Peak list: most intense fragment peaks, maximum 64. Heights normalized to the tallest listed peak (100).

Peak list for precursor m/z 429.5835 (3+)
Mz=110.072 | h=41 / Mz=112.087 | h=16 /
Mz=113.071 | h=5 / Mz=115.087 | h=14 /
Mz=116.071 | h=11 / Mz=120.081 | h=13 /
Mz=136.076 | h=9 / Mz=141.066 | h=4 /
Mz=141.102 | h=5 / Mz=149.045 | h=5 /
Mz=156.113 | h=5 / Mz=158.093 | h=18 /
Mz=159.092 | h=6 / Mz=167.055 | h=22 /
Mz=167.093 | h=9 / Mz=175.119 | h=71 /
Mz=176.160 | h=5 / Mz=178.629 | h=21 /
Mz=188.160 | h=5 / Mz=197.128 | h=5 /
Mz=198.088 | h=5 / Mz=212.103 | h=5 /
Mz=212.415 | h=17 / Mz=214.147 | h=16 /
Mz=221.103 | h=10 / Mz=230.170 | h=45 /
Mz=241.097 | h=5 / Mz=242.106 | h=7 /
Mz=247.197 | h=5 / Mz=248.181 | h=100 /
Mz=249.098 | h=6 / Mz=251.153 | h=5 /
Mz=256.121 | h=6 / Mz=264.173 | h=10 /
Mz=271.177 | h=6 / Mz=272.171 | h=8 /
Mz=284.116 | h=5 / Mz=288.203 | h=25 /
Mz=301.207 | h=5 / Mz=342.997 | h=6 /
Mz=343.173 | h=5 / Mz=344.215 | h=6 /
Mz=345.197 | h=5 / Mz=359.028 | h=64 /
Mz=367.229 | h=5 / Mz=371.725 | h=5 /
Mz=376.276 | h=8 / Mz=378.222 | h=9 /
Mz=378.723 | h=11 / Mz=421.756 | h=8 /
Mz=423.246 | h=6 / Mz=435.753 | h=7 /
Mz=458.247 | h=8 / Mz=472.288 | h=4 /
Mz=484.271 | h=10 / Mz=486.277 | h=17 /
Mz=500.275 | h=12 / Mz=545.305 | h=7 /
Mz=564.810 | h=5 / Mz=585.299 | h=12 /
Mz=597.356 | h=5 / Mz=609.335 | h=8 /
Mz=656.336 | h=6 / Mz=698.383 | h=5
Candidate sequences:
* [TMT6plex]-DRIQQEIR - very strong
Intensity explained: 30%
Bonds covered: 6 of 7
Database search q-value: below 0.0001
Protein match: DUF3086 domain-containing protein (Synpcc7942_0380, Q31RA7)
Measured neutral mass: 1285.729 Da
Explained peaks: {"112.087": "imm(R-NH3)", "158.093": "y1-NH3", "175.119": "y1", "230.170": "intact tag", "251.153": "b2++", "271.177": "y2-NH3", "288.203": "y2", "345.197": "b1", "371.725": "b4++", "435.753": "b5++", "484.271": "b2-NH3", "500.275": "b6++", "545.305": "y4", "597.356": "b3-NH3", "656.336": "y5-NH3"}

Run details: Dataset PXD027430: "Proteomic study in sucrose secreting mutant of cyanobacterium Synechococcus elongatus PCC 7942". The sample derives from Synechococcus elongatus PCC 7942 = FACHB-805. Protein cleavage by trypsin. MS/MS acquired on Q Exactive HF.